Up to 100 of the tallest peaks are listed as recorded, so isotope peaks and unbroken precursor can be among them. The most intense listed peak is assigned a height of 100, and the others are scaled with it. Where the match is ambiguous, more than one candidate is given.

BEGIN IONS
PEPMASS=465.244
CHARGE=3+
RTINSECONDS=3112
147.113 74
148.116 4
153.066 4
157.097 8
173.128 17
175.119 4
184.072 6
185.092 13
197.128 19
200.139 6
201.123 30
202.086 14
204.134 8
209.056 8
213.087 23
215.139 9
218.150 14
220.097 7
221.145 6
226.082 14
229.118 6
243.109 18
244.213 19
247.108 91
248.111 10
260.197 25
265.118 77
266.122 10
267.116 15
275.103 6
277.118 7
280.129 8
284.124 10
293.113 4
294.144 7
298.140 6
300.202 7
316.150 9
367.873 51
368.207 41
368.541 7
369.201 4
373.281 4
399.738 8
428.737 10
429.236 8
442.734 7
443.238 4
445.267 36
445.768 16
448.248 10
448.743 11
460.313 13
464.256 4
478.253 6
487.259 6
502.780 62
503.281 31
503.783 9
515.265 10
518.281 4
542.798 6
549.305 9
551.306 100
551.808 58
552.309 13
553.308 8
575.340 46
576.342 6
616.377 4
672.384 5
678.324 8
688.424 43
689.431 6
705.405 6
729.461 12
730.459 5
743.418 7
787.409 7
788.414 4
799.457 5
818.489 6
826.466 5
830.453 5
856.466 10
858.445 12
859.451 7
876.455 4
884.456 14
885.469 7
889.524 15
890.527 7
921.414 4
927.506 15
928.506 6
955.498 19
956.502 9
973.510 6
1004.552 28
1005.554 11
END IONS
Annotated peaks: 147.11: y1 +K, 218.15: y2 +A, 549.31: y5 +PSF, 705.41: y6 +R, 818.49: y7 +L, 889.52: y8 +A, 445.27: y8++, 1004.55: y9 +D, 502.78: y9++, 551.31: y10++ +P, 367.87: y10+++, 293.11: b2 +EY, 200.14: y2-H2O, 201.12: y2-NH3, 542.80: y10-NH3++, 275.10: b2-H2O, 265.12: a2, 284.12: int. PDA, 553.31: int. PDALR, 148.12: y1 M+1, 266.12: a2 M+1, 368.21: y10+++ M+1, 368.54: y10+++ M+2, 445.77: y8++ M+1, 503.28: y9++ M+1, 503.78: y9++ M+2, 551.81: y10++ M+1, 552.31: y10++ M+2, 890.53: y8 M+1, 1005.55: y9 M+1
Possible sequences:
1) EYPDALRPSFAK	near certain, 99%
Molecular formula: C64H96N16O19 | Monoisotopic mass: 1392.7038 Da | Matched intensity: 49% | Backbone bonds with an ion: 8 of 11 | Protein: AP-3 complex subunit delta (EHI_164810, C4M1X4) | Neutral mass: 1392.710 Da | Residues the ladder does not order: E1-Y2, P8-F10
Apparently also in the isolation window: NQIDSILK, 2+, precursor 465.77. Ions: 243.11: b2, 260.20: y2, 373.28: y3, 460.31: y4, 575.34: y5, 688.42: y6

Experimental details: Sampled organism(s): Entamoeba histolytica HM-1:IMSS. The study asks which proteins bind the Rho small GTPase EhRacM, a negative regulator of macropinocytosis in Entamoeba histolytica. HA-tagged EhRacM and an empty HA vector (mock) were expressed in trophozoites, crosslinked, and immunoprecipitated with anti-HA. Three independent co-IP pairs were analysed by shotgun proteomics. Experimental condition: strain: HM-1:IMSS; material: trophozoites; genotype: empty vector (pEhEx-HA mock); treatment: DSP crosslinking; medium: BIS medium; extract: anti-HA co-immunoprecipitation eluate. The proteins underwent trypsin digestion. Analysis was carried out on Orbitrap Fusion Lumos.